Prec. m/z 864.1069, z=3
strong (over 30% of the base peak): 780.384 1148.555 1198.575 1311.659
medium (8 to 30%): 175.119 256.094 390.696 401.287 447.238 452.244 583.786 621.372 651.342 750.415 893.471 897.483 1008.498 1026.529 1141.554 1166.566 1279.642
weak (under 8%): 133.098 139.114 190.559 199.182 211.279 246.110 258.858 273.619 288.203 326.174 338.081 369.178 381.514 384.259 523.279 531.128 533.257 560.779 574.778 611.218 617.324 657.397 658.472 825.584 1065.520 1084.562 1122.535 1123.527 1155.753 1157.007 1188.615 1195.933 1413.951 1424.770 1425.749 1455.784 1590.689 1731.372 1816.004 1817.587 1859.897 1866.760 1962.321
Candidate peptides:
1. (itraq8)-M(ox)AQEIDGTILGDEFEGYILR - almost certain, 99%
Modifications: an iTRAQ 8-plex tag on the N-terminus and oxidation on M1
Formula: C107[13C]7H180N27[15N]O38S
Theoretical neutral mass: 2589.2939 Da
Bond coverage: 17 of 19
Annotation:
- y1, 175.119
- y2, 288.203
- y3-NH3, 384.259
- y3, 401.287
- b1, 452.244
- y5, 621.372
- b3, 651.342
- y6, 750.415
- b4, 780.384
- b5, 893.471
- y7, 897.483
- b6, 1008.498
- y8, 1026.529
- b7, 1065.520
- y9, 1141.554
- b8-H2O, 1148.555
- b8, 1166.566
- y10, 1198.575
- b9, 1279.642
- y11, 1311.659

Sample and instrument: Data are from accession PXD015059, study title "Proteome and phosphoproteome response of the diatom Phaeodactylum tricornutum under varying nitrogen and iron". Sample source (organism): Phaeodactylum tricornutum. The sample: material: cells; fraction: fraction 1. Measured on LTQ Orbitrap Velos.